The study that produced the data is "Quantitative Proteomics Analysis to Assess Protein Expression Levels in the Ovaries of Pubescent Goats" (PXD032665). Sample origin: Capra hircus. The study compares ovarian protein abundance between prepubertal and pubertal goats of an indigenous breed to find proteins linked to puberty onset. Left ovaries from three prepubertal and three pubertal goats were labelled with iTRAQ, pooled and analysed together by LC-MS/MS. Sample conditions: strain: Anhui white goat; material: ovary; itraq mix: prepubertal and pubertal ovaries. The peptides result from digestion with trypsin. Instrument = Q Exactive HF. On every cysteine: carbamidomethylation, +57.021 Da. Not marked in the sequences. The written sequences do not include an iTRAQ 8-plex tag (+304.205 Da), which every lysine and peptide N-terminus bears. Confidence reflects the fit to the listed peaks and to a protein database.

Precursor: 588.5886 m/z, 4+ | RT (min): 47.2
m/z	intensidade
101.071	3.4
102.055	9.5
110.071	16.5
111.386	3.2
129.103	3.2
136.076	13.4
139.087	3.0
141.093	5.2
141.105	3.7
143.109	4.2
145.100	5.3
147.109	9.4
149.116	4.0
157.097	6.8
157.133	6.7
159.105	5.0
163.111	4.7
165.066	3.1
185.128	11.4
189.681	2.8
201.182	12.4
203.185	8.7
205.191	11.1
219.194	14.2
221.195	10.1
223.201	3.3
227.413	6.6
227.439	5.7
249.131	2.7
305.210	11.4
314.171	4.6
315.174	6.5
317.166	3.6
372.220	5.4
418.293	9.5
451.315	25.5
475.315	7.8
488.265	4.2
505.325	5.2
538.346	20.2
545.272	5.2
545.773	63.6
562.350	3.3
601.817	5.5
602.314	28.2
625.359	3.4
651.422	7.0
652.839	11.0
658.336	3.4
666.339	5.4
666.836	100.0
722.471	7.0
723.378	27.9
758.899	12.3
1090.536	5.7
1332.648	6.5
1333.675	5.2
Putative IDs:
1) RQEQEDLELAIALSK 99%
Calculated mass: 2350.3317 Da
Error: -2.7 ppm
Bonds covered: 10 of 14
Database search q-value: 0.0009
Order taken from the database: R1-E5
Ion assignments: 451.32 -> y1; 538.35 -> y2; 651.42 -> y3; 722.47 -> y4; 488.27 -> b5++; 1090.54 -> b6; 545.77 -> b6++; 602.31 -> b7++; 1332.65 -> b8; 666.84 -> b8++; 723.38 -> b9++; 758.90 -> b10++; 157.13 -> LA-CO internal; 185.13 -> LA internal; 314.17 -> ELA internal; 101.07 -> Q immonium; 102.06 -> E immonium; 305.21 -> intact tag